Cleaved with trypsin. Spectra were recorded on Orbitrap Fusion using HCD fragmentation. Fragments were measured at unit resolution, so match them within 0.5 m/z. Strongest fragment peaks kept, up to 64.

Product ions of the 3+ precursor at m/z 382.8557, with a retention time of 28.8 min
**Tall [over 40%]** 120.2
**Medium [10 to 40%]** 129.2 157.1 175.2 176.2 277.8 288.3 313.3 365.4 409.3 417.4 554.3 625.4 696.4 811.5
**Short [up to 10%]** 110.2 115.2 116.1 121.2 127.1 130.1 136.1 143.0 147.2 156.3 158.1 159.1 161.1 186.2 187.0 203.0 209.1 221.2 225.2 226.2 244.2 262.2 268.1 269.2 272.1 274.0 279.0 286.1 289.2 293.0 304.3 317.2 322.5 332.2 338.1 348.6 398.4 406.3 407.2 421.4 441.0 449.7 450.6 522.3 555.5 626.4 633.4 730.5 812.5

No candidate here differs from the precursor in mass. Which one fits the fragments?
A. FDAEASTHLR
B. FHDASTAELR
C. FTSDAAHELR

Answer: C, FTSDAAHELR. How many b and y ions match? 3 for A, 8 for B and 16 for C.

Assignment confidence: 99%
Assignments: {"175.2": "y1", "288.3": "y2", "417.4": "y3", "554.3": "y4", "277.8": "y4^2+", "625.4": "y5", "313.3": "y5^2+", "696.4": "y6", "811.5": "y7", "406.3": "y7^2+", "522.3": "b5", "730.5": "b7", "157.1": "y1-H2O", "221.2": "a2", "110.2": "imm H", "120.2": "imm F", "555.5": "y4 M+1", "626.4": "y5 M+1", "812.5": "y7 M+1"}